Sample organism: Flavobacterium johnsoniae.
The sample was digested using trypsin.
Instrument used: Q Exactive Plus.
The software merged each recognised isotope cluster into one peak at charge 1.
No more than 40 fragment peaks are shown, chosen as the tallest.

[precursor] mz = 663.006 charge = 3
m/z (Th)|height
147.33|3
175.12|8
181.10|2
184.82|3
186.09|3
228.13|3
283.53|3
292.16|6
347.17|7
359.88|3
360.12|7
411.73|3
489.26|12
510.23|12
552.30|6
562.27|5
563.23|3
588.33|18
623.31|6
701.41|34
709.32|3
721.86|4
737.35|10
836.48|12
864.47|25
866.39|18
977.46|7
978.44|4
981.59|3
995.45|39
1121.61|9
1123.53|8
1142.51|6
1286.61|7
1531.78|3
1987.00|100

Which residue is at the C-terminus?
Arginine, R.

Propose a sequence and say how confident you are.
RFNAVIYKEENLYGDR (prob. 99%)

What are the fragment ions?
p = 1987.00, y8 = 995.45, b6 = 701.41, b7 = 864.47, b5 = 588.33, y7 = 866.39, a7 = 836.48, b4 = 489.26, y4 = 510.23, y6 = 737.35, b9 = 1121.61, y1 = 175.12, y9 = 1123.53, y3 = 347.17, y10 = 1286.61, b9-H2O(2+) = 552.30, internal YK = 292.16, y5 = 623.31, y9(2+) = 562.27, internal NA = 186.09

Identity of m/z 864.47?
m/z 864.47 is identified as b7, representing the first 7 residues (RFNAVIY), charge 1+.